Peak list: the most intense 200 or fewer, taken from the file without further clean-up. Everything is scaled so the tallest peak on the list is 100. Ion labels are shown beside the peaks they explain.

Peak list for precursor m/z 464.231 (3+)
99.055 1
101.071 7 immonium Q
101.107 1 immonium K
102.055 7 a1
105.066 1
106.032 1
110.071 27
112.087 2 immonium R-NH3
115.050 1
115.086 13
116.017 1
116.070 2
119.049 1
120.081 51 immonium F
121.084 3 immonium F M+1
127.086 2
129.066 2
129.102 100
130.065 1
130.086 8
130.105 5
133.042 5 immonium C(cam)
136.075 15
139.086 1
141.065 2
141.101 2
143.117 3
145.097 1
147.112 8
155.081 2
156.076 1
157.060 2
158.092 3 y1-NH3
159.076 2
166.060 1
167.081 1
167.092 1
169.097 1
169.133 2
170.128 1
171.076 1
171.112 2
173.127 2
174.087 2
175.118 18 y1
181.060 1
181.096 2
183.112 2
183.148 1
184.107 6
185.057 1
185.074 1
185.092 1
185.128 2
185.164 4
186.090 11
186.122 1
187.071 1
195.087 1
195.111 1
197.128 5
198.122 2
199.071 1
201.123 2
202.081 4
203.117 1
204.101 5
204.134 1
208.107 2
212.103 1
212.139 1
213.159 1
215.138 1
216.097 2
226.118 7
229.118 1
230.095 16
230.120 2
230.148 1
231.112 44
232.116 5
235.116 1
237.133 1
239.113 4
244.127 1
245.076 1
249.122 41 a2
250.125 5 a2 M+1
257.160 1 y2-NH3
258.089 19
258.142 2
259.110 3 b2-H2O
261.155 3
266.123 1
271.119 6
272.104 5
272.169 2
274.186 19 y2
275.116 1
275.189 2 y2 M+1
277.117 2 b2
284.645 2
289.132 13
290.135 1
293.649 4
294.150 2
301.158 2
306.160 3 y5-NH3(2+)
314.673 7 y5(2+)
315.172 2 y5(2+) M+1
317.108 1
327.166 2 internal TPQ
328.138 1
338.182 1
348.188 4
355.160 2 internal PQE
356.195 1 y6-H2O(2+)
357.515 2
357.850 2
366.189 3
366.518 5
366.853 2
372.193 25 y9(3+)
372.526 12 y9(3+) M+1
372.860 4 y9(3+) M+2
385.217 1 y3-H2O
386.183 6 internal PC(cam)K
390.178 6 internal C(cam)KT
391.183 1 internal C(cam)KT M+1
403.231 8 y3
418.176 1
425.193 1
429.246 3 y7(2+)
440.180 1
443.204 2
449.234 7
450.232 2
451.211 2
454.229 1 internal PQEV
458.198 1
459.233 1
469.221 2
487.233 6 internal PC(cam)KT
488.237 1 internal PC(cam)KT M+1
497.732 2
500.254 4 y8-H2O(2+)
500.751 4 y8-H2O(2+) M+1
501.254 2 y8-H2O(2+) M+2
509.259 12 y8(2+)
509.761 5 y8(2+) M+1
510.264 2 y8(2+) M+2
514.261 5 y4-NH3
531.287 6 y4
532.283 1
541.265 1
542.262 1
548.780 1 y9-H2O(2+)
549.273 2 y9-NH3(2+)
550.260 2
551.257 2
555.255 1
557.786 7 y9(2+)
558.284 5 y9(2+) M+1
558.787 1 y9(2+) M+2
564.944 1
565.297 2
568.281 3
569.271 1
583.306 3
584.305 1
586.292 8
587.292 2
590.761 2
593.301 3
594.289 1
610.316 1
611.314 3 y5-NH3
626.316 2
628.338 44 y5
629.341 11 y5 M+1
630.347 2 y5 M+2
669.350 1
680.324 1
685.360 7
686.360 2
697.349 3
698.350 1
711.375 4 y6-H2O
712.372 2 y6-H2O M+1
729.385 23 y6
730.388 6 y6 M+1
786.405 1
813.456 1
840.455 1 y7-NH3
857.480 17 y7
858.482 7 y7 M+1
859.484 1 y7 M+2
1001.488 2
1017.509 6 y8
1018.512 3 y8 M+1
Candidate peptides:
#1 EFPC(cam)KTPQEVR - very strong
Modifications: carbamidomethylation on C4
Elemental formula: C60H95N17O19S
Monoisotopic mass: 1389.6711 Da
Backbone bonds with an ion: 9 of 10
Taxon: Phaeodactylum tricornutum
Neutral mass: 1389.671 Da

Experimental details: Organism: Phaeodactylum tricornutum. The sample: material: cells. Enzyme: trypsin. MS instrument: Q Exactive Plus.